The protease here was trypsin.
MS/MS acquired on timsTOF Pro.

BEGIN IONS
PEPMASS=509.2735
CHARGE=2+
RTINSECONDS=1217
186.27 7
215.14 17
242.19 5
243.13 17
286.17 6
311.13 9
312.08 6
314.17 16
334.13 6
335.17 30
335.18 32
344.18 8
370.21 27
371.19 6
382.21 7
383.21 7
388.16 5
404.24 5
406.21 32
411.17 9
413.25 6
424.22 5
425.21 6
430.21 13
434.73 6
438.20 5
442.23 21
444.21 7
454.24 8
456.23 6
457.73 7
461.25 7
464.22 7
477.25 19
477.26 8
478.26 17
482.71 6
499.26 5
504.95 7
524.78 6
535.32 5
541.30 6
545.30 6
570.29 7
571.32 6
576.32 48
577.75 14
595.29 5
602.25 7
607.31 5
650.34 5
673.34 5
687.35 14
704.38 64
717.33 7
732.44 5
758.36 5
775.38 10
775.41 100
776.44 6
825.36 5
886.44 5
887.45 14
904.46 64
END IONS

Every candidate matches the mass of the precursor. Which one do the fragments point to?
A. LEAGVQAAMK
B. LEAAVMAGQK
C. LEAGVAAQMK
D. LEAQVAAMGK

It is D, LEAQVAAMGK.

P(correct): 99%
Explained peaks: a2 = 215.14; b2 = 243.13; a3 = 286.17; b3 = 314.17; y3 = 335.17; y7-NH3 2+ = 344.18; internal AQVA = 370.21; y4 = 406.21; b4-H2O = 424.22; b4 = 442.23; y9-NH3 2+ = 444.21; y5 = 477.25; b5 = 541.30; y6 = 576.32; y7-NH3 = 687.35; y7 = 704.38; y8 = 775.41; y9-H2O = 886.44; y9 = 904.46